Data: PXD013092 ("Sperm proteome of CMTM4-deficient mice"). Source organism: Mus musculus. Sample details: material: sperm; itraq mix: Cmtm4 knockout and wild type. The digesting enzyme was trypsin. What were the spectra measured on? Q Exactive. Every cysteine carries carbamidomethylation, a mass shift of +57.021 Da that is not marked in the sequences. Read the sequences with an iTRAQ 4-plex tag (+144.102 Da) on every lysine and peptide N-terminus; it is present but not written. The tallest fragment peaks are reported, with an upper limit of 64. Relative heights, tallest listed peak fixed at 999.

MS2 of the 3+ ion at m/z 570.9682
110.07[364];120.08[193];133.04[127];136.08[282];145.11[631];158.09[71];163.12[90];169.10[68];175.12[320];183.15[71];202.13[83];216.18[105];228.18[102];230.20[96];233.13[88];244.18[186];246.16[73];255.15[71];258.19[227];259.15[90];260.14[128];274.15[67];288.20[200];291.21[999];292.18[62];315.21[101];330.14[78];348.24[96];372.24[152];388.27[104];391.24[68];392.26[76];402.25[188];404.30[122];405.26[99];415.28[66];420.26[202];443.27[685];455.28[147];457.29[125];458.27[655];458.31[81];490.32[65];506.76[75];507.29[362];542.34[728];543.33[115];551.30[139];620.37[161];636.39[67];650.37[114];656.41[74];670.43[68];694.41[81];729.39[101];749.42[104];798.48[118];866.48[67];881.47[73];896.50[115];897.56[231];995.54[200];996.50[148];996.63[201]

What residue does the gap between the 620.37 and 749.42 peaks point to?
Gap 129.05: glutamate (E), residue mass 129.04.

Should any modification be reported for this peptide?
No modifications to list.

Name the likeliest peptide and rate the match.
NIAVPYCELSEK
Certainty: high, 99%

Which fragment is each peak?
291.21 (y1) | 420.26 (y2) | 507.29 (y3) | 620.37 (y4) | 749.42 (y5) | 259.15 (b1) | 372.24 (b2) | 443.27 (b3) | 542.34 (b4) | 402.25 (y2-H2O) | 415.28 (a3) | 133.04 (imm. C(cam)) | 136.08 (imm. Y) | 145.11 (tag ion)

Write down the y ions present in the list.
y1, y2, y3, y4 and y5.

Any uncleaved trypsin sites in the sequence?
There are none.

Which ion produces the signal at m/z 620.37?
The ion observed at m/z 620.37 is y4. It represents the last 4 residues (LSEK), charge 1+.